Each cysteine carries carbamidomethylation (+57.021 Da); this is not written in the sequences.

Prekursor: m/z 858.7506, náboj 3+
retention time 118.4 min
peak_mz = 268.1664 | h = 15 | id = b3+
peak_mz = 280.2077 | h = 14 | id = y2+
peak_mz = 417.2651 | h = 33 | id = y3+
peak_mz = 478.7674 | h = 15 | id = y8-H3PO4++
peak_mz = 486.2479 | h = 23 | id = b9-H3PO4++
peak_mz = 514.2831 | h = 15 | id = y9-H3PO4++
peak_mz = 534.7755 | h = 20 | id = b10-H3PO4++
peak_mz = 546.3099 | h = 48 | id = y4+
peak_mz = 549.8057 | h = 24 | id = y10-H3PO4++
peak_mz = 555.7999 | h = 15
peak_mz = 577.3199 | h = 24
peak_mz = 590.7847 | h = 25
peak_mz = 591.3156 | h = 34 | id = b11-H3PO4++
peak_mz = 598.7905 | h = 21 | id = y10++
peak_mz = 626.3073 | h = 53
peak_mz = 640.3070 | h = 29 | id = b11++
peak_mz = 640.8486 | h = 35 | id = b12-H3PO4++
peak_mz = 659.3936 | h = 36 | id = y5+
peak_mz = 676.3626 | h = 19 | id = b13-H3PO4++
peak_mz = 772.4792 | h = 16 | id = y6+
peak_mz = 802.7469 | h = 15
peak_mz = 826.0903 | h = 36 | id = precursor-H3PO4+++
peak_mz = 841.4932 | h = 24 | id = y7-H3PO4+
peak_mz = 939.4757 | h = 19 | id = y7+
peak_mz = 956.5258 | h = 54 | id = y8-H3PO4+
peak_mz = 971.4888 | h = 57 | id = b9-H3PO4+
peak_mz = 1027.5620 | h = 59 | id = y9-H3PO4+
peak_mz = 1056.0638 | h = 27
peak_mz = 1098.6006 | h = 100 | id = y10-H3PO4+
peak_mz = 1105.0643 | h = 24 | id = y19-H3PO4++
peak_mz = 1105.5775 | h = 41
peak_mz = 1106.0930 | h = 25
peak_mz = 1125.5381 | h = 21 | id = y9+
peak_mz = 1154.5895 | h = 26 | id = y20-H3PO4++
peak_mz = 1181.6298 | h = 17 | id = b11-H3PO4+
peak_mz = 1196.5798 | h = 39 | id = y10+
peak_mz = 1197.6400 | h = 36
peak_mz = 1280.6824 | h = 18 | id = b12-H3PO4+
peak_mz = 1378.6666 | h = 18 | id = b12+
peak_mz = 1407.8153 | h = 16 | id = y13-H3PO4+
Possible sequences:
1. APVDEDR[+6.0201]LS[+79.9663]PLVAADS[+79.9663]LLEHVR[+6.0201] (prob. 0.99)
Mods: a heavy SILAC label on R7, phosphorylation on S9, phosphorylation on S16 and a heavy SILAC label on R22 | Formula: C92[13C]12H174N30O41P2 | Calculated mass: 2573.2331 Da | Mass error: -1.2 ppm | Cleavages seen: 10 of 21 | Protein's organism: Homo sapiens | Measured neutral mass: 2573.230 Da | Order taken from the database: A1-V3, D4-L11, A14-D15, V21-R22

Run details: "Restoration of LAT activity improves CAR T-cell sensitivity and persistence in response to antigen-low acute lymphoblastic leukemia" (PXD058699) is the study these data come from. The sample was prepared from Homo sapiens. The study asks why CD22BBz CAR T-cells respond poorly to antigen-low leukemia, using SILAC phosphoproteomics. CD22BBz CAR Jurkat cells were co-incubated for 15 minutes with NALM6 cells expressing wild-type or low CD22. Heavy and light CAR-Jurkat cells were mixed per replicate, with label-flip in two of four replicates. The proteins were cleaved with trypsin. Mass spectrometer: Q Exactive HF-X. Fragmentation method: HCD.